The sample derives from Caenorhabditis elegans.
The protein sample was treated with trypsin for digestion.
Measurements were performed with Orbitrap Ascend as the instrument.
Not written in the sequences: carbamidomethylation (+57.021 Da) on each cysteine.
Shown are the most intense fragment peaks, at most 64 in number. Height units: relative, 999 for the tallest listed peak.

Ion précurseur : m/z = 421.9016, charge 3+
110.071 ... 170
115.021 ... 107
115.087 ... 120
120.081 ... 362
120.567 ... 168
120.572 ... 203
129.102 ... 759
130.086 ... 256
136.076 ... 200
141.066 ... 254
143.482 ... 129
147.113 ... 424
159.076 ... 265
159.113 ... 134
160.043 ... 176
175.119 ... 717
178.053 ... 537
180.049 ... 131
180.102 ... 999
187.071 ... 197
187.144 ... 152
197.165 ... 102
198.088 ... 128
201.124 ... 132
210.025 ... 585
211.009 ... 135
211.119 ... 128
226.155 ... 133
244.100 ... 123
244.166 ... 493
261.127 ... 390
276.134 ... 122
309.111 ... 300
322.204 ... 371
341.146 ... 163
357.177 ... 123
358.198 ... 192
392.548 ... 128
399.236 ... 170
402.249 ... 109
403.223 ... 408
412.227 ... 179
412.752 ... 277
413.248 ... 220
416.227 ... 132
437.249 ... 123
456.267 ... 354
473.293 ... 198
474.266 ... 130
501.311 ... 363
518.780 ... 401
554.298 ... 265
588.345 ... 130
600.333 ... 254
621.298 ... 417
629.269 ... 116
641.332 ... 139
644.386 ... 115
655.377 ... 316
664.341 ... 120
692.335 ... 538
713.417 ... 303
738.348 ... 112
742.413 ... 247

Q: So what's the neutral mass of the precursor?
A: (m/z − 1.00728) × 3 = 1262.683 Da.

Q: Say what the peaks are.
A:
ion	m/z
y1	175.12
y4	473.29
y6^2	322.20
y8^2	437.25
y9^2	518.78
b5	621.30
b6	692.34
y4-NH3	456.27
b2-NH3	211.12
a6	664.34
parent-NH3^3	416.23
Y immonium	136.08

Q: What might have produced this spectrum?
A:
* ARYTEAVAARR, very strong

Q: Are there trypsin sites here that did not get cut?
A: 2, C-terminal to R2 and R10.

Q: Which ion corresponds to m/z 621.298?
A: m/z 621.298 = b5; the first 5 residues (ARYTE), charge 1+.